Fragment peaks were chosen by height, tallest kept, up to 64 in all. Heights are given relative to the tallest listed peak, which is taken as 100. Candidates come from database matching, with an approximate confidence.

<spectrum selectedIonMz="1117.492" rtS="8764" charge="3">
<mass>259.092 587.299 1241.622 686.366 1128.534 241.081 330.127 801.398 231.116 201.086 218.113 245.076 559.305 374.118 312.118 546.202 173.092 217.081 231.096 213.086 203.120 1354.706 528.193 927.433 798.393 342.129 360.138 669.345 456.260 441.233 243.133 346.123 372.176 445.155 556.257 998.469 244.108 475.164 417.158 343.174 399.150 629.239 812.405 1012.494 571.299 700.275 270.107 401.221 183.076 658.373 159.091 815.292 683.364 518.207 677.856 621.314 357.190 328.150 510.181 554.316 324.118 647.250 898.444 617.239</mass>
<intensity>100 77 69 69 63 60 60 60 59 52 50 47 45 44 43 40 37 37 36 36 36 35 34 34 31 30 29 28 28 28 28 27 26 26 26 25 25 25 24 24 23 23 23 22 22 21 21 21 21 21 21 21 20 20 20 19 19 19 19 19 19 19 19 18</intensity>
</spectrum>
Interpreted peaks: b5 587.299, b11 1241.622, b6 686.366, b10 1128.534, internal-EEA 330.127, b7 801.398, b2 231.116, y3 218.113, a5 559.305, internal-DEE 374.118, internal-EEA-H2O 312.118, a2 203.120, b12 1354.706, internal-EET-H2O 342.129, internal-EET 360.138, internal-LGWV 456.260, internal-PTEL 441.233, internal-TDE 346.123, internal-LEE 372.176, internal-EEGE 445.155, internal-TDEE 475.164, internal-TEEG 417.158, internal-GWV 343.174, b4 401.221, a6 658.373, imm W 159.091, internal-PTELLE 683.364, internal-LGW 357.190, internal-PTE 328.150, internal-PTELL 554.316, b8 898.444
Best hit: VMLGWVDPTELLEEAEETEEGETATDEEAGA (90%)
Elemental formula: C141H216N32O60S; Cleavages seen: 10 of 30; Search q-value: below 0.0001; From protein: Transcription termination/antitermination protein NusA (nusA, Q5LWL2); Position in protein: 511-541; Order not fixed by the main ion series: V1-M2, L3-G4, T9-E10, E13-E28, A29-A31

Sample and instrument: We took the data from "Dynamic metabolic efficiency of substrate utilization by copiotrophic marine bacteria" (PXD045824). Organisms in this study: Alteromonas macleodii and Ruegeria pomeroyi DSS-3. Recorded for this sample: strain: DSS-3; material: cells; medium: glucose + acetate. The peptides result from digestion with trypsin. The instrument was Orbitrap Fusion.